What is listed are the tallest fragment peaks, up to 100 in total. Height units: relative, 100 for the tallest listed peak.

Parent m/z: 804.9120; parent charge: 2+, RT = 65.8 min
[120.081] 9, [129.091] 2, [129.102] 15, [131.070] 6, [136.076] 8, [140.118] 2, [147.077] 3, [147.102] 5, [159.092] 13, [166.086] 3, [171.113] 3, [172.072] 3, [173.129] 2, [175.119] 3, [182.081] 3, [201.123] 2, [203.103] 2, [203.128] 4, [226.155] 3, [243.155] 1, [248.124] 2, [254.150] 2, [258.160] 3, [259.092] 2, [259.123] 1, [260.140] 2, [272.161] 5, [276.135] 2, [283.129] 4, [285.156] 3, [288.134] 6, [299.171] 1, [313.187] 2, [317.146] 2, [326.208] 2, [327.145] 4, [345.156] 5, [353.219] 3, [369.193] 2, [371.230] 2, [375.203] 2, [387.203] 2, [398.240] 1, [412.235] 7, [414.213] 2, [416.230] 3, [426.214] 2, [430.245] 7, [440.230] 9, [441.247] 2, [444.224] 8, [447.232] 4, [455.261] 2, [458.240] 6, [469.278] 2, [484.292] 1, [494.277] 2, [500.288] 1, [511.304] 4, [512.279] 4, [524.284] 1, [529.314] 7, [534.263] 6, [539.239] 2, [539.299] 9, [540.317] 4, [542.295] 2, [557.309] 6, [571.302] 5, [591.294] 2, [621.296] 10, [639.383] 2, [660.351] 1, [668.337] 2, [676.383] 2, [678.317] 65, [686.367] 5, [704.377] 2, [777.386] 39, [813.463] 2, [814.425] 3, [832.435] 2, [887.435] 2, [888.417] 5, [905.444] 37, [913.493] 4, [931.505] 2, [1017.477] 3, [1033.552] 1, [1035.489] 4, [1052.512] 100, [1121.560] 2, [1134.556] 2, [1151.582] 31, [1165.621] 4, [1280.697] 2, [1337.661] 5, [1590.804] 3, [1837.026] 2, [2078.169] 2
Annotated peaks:
mz,ion
175.119,y1
447.232,y4
534.263,y5
621.296,y6
678.317,y7
777.386,y8
905.444,y9
1052.512,y10
1151.582,y11
1337.661,y12
171.113,b2
272.161,b3
458.240,b4
557.309,b5
704.377,b6
832.435,b7
931.505,b8
887.435,y9-H2O
888.417,y9-NH3
444.224,y9-H2O++
1035.489,y10-NH3
1134.556,y11-NH3
254.150,b3-H2O
440.230,b4-H2O
539.299,b5-H2O
686.367,b6-H2O
814.425,b7-H2O
913.493,b8-H2O
430.245,a4
529.314,a5
676.383,a6
260.140,internal TW-CO
276.135,internal FQ
285.156,internal QVG
288.134,internal TW
327.145,internal GTW-H2O
345.156,internal GTW
369.193,internal TWV-H2O
375.203,internal VFQ
387.203,internal TWV
120.081,F immonium
159.092,W immonium
Candidates:
1) LGTWVFQVGSSGSQR (confidence 99%)
PTMs: none
Elemental formula: C71H109N21O22
Calculated mass: 1607.8056 Da
Mass error: +2.4 ppm
Explained intensity: 74%
Protein: Dipeptidyl peptidase 1 (CTSC, P53634)
Position in protein: 36-50
Taxon: Homo sapiens
Neutral mass: 1607.809 Da

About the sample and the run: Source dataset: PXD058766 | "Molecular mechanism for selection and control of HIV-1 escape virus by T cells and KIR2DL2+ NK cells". Species in the dataset: Homo sapiens and Human immunodeficiency virus 1. Conditions of this sample: strain: CD4.221-C*12:02; material: B lymphoblastoid cells; treatment: HIV-1 NL4-3 PolV472A infection; genotype: virus Pol V472A mutant; time: 3 days post infection; extract: HLA class I peptides (W6/32 immunoprecipitation); fraction: even fraction pool. Which protease was used? None; the peptides were measured undigested. Measured on Q Exactive HF.